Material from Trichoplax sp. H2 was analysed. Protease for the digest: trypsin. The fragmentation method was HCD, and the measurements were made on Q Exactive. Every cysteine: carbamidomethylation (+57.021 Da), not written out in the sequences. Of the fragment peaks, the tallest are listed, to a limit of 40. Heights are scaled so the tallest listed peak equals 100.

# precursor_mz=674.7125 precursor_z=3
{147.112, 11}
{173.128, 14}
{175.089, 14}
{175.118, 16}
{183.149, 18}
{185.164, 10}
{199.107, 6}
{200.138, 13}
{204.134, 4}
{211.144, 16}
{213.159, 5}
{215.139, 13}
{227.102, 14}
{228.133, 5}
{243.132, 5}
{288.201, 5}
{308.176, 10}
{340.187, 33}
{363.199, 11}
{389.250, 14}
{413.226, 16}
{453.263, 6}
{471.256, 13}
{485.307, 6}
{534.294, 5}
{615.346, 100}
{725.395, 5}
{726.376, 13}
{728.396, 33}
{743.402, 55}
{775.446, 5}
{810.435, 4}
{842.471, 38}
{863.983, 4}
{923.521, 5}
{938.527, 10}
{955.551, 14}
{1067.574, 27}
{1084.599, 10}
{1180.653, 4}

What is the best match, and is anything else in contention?
GSIKVN(deam)GAPLELVQPETLR
Chance of being right: 0.95

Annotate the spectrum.
175.118 [y1] | 183.149 [int(PL-CO)] | 185.164 [int(LV-CO)] | 199.107 [int(PE-CO)] | 200.138 [int(VQ-CO)] | 211.144 [int(PL)] | 213.159 [int(LV)] | 215.139 [int(TL)] | 227.102 [int(PE)] | 228.133 [int(VQ)] | 243.132 [int(LE)] | 288.201 [y2] | 308.176 [y5^2] | 340.187 [int(PLE)] | 363.199 [y6-H2O^2] | 389.250 [y3] | 413.226 [b9^2] | 485.307 [b5] | 534.294 [b11^2] | 615.346 [y5] | 725.395 [y6-H2O] | 726.376 [y6-NH3] | 728.396 [b8] | 743.402 [y6] | 810.435 [y15-NH3^2] | 842.471 [y7] | 938.527 [b10] | 955.551 [y8] | 1067.574 [b11] | 1084.599 [y9] | 1180.653 [b12]

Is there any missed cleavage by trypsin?
Yes, 1; the enzyme did not cut after K4.

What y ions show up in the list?
y1, y2, y3, y5, y6, y7, y8 and y9.

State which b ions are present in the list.
b5, b8, b9, b10, b11 and b12.